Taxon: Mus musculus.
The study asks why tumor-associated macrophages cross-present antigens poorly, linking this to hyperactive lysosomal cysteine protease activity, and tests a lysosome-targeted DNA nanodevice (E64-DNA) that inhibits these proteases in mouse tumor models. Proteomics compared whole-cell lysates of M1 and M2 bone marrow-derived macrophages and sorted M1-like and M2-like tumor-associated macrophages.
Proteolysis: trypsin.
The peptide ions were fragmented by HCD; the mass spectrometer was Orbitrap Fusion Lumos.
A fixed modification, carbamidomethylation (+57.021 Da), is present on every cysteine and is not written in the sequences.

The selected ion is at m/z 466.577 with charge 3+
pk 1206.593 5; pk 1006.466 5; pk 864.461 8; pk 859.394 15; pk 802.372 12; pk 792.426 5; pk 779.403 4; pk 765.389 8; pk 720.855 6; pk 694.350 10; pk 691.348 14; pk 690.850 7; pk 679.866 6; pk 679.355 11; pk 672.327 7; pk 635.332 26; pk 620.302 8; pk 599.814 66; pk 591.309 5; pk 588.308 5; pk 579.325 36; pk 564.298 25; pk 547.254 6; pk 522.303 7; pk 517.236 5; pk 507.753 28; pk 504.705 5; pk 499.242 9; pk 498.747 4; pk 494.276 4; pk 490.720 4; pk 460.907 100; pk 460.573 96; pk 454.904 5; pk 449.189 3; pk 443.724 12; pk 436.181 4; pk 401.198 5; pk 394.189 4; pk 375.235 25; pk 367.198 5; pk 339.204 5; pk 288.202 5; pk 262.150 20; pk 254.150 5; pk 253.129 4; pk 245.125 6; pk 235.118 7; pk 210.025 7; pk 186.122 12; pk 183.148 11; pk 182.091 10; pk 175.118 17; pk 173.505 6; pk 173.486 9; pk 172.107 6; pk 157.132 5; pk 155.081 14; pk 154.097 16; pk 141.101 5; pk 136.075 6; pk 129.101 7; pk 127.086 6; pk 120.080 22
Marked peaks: y1 at 175.118, y2 at 262.150, y3 at 375.235, y4 at 522.303, y5 at 579.325, y7^2 at 394.189, y8^2 at 443.724, y9^2 at 507.753, y10^2 at 564.298, y11^2 at 599.814, y12^2 at 635.332, y2-NH3 at 245.125, y9-H2O^2 at 498.747, y9-NH3^2 at 499.242, b2-H2O at 182.091, b3-H2O at 253.129, b4-NH3 at 367.198, b5-H2O at 494.276, b8-NH3 at 802.372, b9-NH3 at 859.394, b10-NH3 at 1006.466, a2 at 172.107, precursor-H2O^3 at 460.573, internal QVAD[+21.9819] at 436.181, F immonium at 120.080, precursor-H2O^3+i at 460.907
Peptide: QAALQVADGFISR + a sodium ion in place of a proton (+21.982 Da) (site open) (probable)
Protein: Macrophage-capping protein (Capg, P24452)
Location: 311-323
Taxon: Mus musculus